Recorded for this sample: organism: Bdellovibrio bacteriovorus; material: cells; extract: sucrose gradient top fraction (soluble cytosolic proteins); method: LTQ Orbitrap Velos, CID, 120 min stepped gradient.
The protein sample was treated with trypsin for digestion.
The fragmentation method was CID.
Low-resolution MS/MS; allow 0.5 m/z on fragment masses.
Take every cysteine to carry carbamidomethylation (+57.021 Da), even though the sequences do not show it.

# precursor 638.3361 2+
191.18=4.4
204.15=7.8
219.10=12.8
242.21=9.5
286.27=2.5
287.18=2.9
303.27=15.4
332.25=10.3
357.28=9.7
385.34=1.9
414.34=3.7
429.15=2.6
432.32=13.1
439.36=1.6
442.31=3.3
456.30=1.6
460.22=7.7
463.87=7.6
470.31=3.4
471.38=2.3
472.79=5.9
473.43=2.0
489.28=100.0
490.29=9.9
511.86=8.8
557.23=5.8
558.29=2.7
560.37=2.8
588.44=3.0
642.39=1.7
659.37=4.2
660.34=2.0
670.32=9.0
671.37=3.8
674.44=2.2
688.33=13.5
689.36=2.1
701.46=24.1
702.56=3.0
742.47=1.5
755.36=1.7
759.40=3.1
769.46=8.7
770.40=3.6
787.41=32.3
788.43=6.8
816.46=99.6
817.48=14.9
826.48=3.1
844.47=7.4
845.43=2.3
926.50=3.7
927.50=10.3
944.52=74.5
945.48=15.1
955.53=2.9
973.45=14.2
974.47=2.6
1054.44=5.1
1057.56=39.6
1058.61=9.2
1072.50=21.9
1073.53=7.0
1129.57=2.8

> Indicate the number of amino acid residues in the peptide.
12 residues long.

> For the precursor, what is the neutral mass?
1274.658 Da, which is the difference m/z − 1.00728 multiplied by 2.

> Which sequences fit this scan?
SMIQDLVGEVGK (99%)

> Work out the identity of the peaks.
191.18 (a2); 204.15 (y2); 219.10 (b2); 303.27 (y3); 332.25 (b3); 414.34 (y4-H2O); 432.32 (y4); 442.31 (b4-H2O); 460.22 (b4); 472.79 (y9++); 489.28 (y5); 490.29 (y5 isotope); 557.23 (b5-H2O); 588.44 (y6); 670.32 (b6-H2O); 688.33 (b6); 689.36 (b6 isotope); 701.46 (y7); 702.56 (y7 isotope); 759.40 (a7); 769.46 (b7-H2O); 787.41 (b7); 788.43 (b7 isotope); 816.46 (y8); 817.48 (y8 isotope); 826.48 (b8-H2O); 844.47 (b8); 845.43 (b8 isotope); 926.50 (y9-H2O); 927.50 (y9-NH3); 944.52 (y9); 945.48 (y9 isotope); 955.53 (b9-H2O); 973.45 (b9); 974.47 (b9 isotope); 1054.44 (b10-H2O); 1057.56 (y10); 1058.61 (y10 isotope); 1072.50 (b10); 1073.53 (b10 isotope); 1129.57 (b11)

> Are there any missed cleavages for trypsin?
Count: 0.

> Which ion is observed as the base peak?
The identity of the m/z 489.28 peak is y5: the last 5 residues (GEVGK), charge 1+.

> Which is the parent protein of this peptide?
Acetylornithine/succinyldiaminopimelate aminotransferase (argD, Q6MRF9, Bdellovibrio bacteriovorus), residues 17 to 28.